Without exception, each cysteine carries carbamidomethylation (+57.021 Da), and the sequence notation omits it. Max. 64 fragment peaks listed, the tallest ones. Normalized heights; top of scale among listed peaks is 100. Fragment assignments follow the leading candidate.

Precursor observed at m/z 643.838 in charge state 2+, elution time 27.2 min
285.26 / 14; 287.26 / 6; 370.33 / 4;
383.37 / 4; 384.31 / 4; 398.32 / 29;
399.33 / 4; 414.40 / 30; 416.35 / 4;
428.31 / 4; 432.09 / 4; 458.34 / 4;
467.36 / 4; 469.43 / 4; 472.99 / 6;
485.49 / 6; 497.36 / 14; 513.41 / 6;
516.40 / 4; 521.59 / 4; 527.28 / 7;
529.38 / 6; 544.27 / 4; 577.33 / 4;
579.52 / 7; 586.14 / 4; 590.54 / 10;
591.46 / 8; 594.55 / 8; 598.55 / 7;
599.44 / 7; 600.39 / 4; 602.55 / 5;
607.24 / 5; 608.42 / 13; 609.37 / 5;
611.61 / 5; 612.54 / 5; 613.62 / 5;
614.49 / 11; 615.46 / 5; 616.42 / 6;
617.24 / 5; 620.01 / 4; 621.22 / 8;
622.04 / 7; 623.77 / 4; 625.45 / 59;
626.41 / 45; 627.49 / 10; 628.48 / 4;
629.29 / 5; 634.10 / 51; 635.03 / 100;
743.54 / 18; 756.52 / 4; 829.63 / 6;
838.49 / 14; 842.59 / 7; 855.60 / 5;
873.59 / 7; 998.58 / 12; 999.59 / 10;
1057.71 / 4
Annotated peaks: 414.40: y(4); 513.41: y(5); 614.49: y(6); 743.54: y(7); 842.59: y(8); 1057.71: y(10); 544.27: b(5); 873.59: b(8); 428.31: b(4)-NH3; 527.28: b(5)-NH3; 756.52: b(7)-H2O; 855.60: b(8)-H2O; 516.40: a(5); 635.03: p-H2O++; 615.46: y(6) 13C
First choice: QTSQVETVPAAR
Probability correct: 0.99
Monoisotopic mass: 1285.6626 Da | Organism: Mus musculus | Precursor neutral mass: 1285.661 Da | Stretches of unproven order: Q1-T2, S3-Q4, P9-R12

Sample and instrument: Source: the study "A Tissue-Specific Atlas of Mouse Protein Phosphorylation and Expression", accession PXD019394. organism=Mus musculus. The sample: run type: fraction series; material: brain; extract: whole proteome, in-gel tryptic digest; fraction: 1. The sample was digested using trypsin. MS2 spectra: CID, acquired on LTQ Orbitrap. Fragment masses are of low resolution, good to about 0.5 m/z.